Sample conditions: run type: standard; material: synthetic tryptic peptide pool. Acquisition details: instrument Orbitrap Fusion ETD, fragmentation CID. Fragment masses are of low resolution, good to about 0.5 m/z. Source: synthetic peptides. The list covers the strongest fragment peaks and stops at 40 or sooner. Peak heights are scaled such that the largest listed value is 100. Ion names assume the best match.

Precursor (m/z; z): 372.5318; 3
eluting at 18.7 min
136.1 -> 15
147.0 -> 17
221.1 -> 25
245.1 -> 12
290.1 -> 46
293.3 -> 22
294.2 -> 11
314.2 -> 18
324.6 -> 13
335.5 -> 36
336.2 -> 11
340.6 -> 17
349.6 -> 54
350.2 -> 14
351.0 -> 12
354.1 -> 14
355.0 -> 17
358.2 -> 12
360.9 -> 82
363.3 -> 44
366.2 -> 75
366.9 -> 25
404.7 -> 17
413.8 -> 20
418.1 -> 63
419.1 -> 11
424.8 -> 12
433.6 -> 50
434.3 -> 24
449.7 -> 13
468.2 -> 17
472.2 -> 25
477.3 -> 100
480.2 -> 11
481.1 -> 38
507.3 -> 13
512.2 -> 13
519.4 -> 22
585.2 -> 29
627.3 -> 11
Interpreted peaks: y2 +DR = 290.1, y3 +Q = 418.1, y4 2+ +A = 245.1, b4 = 512.2, b5 +D = 627.3, b5 2+ = 314.2, b6 2+ +A = 349.6, b7 2+ +Q = 413.8, y3 13C = 419.1
Shortlist:
* LRLEDAQDR [confident]
Modifications: none | Mass error: +0.4 ppm | Bonds covered: 4 of 8 | Stretches of unproven order: L1-E4, D8-R9